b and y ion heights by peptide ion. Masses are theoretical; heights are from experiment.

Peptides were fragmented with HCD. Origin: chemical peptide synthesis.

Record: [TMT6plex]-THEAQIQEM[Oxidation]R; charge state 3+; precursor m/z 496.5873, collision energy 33
175.119	7	y1
234.642	31	b2(2+)
299.163	100	b3(2+)
322.154	12	y2
331.218	13	b1
334.682	64	b4(2+)
346.673	2	y5(2+)
398.711	75	b5(2+)
451.197	15	y3
455.253	6	b6(2+)
468.277	68	b2
519.282	3	b7(2+)
579.255	36	y4
583.804	4	b8(2+)
597.319	23	b3
668.357	35	b4
692.340	24	y5
796.415	19	b5
820.398	11	y6
891.435	7	y7
909.499	3	b6

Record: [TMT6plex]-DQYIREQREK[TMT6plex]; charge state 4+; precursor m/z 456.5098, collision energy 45
253.163	10	y2(2+)
331.213	3	y3(2+)
345.197	100	b1
376.276	44	y1
395.243	39	y4(2+)
396.573	2	y7(3+)
440.240	4	b8(3+)
450.928	2	y8(3+)
453.256	15	b5(2+)
459.764	14	y5(2+)
473.256	97	b2
483.255	1	b9(3+)
493.614	13	y9(3+)
505.318	24	y2
517.777	9	b6(2+)
581.806	8	b7(2+)
636.319	30	b3
749.403	5	b4

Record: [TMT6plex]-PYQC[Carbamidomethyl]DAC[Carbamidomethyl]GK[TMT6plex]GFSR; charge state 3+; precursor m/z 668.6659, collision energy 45
175.119	100	y1
262.151	15	y2
327.223	8	b1
409.219	7	y3
412.253	3	y5(2+)
440.764	3	y6(2+)
466.241	24	y4
490.286	75	b2
520.779	3	y7(2+)
556.298	44	y8(2+)
618.345	57	b3
693.826	3	y10(2+)
757.856	4	y11(2+)
778.376	11	b4
880.520	10	y6
893.402	69	b5
915.439	4	b12(2+)
964.440	10	b6
1040.551	9	y7
1111.588	28	y8
1124.470	7	b7
1181.492	5	b8
1226.615	9	y9
1386.646	9	y10
1514.704	5	y11